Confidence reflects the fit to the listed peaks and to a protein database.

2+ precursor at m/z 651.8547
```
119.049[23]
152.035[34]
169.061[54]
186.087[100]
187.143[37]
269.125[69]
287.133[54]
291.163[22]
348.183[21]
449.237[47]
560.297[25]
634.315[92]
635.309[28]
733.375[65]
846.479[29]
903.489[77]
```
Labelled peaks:
169.06: b2-NH3
186.09: b2
269.13: b3-H2O
287.13: b3
291.16: y3
348.18: y4
449.24: y5
634.32: y7
733.38: y8
846.48: y9
903.49: y10
Leading candidate: GQTLGLVGQTGSGK
Chance of being right: 99%
Molecular formula: C54H95N17O20 | Bonds covered: 9 of 13 | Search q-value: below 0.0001 | Protein: ABC transporter, ATP-binding/permease protein (SP_1840, A0A0H2URH6) | Position in protein: 361-374 | Species: Streptococcus pneumoniae | Neutral mass: 1301.695 Da | Residues the ladder does not order: G1-Q2, G8-Q9, S12-K14

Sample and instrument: Species: Streptococcus pneumoniae TIGR4. Experimental condition: strain: TIGR4; material: purified 70S ribosome; genotype: wild type; extract: in-gel trypsin digest, three gel slices. Proteolysis was carried out with trypsin. Instrument: Q Exactive HF.